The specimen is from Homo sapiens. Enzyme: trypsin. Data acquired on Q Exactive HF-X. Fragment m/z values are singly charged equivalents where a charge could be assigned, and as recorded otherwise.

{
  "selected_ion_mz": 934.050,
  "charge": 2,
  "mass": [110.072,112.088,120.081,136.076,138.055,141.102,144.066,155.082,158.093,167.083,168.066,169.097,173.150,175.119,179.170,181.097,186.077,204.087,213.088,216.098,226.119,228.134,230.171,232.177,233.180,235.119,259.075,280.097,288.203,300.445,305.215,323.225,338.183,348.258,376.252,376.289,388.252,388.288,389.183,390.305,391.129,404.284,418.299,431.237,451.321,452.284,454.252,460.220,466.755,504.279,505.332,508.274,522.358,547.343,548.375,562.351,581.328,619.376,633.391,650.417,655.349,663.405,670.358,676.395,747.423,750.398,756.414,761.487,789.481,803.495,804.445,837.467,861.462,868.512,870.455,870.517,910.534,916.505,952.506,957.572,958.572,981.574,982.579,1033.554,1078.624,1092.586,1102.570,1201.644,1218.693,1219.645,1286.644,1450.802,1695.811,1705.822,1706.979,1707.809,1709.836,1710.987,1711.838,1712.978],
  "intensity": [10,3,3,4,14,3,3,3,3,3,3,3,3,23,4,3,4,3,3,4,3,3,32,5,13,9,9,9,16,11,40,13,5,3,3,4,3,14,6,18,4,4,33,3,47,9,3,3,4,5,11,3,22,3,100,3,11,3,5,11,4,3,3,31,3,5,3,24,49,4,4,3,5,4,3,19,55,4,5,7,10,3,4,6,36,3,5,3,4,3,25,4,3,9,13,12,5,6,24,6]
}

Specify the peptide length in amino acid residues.
13 residues in total.

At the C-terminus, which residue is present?
K (lysine).

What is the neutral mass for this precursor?
It is 1866.085 Da, since (m/z − 1.00728) × 2 gives that value.

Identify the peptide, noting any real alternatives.
(tmtpro)-ISGGGLPAPYQAK(tmtpro)
Certainty: very strong

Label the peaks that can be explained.
* 136.08 = Imm-Y
* 228.13 = int(GGL)
* 305.22 = cleaved tag
* 389.18 = int(PYQ)
* 390.31 = a1
* 418.30 = b1
* 451.32 = y1
* 460.22 = int(APYQ)
* 505.33 = b2
* 522.36 = y2
* 562.35 = b3
* 619.38 = b4
* 633.39 = y3-NH3
* 650.42 = y3
* 676.40 = b5
* 761.49 = a6
* 789.48 = b6
* 910.53 = y5
* 957.57 = b8
* 981.57 = y6
* 1078.62 = y7